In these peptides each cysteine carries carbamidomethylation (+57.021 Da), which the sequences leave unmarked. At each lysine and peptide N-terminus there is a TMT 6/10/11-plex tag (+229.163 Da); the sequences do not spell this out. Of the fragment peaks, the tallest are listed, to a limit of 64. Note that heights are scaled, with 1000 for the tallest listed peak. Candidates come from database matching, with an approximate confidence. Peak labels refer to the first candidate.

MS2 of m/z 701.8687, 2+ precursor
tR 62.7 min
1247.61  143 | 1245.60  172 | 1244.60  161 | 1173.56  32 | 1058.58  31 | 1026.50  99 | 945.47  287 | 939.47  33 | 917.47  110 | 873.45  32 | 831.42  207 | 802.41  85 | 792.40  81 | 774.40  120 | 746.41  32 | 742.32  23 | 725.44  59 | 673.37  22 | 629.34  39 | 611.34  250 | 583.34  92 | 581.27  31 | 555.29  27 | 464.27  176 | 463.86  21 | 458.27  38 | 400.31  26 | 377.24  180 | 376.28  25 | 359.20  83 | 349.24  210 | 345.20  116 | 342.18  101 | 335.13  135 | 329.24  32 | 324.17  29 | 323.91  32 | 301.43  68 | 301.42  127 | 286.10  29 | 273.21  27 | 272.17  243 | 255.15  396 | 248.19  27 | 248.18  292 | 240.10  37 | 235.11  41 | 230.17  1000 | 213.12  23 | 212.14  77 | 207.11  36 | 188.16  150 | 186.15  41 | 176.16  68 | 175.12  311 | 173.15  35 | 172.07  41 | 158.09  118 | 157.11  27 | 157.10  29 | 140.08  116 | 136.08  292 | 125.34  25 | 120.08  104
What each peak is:
175.12	y1 +R
272.17	y2 +P
359.20	y3 +S
458.27	y4 +V
629.34	y6 +GN
792.40	y7 +Y
939.47	y8 +F
1026.50	y9 +S
377.24	b1 +F
464.27	b2 +S
611.34	b3 +F
774.40	b4 +Y
831.42	b5 +G
945.47	b6 +N
157.11	y1-18
158.09	y1-17
255.15	y2-17
342.18	y3-17
555.29	y5-17
349.24	a1
583.34	a3
746.41	a4
917.47	a6
172.07	internal-GN
207.11	internal-SF-28
235.11	internal-SF
335.13	internal-YGN
120.08	imm F
136.08	imm Y
230.17	whole tag
Top candidate: FSFYGNVSPR - 99%
Formula: C63[13C]4H96N15[15N]O17
Calculated mass: 1401.7244 Da
Bond coverage: 9 of 9
Protein: Signal-induced proliferation-associated 1-like protein 2 (Sipa1l2, Q80TE4)
Residues: 1471-1480
Neutral mass: 1401.723 Da
Order not fixed by the main ion series: none

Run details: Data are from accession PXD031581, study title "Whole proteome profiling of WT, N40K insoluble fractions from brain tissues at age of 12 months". The sample material stems from Mus musculus. Peptides were produced with trypsin as the protease. The measurements used Q Exactive HF as the mass spectrometer and HCD for fragmentation.